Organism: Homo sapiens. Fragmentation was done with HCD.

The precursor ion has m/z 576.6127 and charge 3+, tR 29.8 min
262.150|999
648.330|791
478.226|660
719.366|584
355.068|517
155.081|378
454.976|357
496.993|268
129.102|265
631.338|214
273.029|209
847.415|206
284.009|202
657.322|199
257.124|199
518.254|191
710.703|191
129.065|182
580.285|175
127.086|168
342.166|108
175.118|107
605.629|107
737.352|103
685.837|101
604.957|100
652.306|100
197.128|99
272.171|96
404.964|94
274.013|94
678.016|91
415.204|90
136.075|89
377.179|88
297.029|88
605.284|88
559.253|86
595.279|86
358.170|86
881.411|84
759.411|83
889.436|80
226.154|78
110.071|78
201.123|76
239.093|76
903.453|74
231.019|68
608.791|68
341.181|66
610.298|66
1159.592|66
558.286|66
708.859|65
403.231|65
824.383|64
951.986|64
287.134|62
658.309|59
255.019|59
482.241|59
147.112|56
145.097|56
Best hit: GAQTGPGPSGAQAAVTDSR, 99%
Modifications: none
Formula: C69H114N24O28
Precursor mass error: -4.1 ppm
Cleavages seen: 13 of 18
Source protein: Protocadherin alpha-C2 (PCDHAC2, Q9Y5I4)
Protein's organism: Homo sapiens
Peak labels:
mz,ion
127.09,int GP-CO
129.07,b2
155.08,int GP
175.12,y1
201.12,int VT
257.12,b3
262.15,y2
287.13,int QTG
358.17,b4
377.18,y3
415.20,y8-H2O²⁺
478.23,y4
580.29,y12²⁺
608.79,y13²⁺
648.33,y6
657.32,y14²⁺
685.84,y15²⁺
719.37,y7
847.42,y8
881.41,b11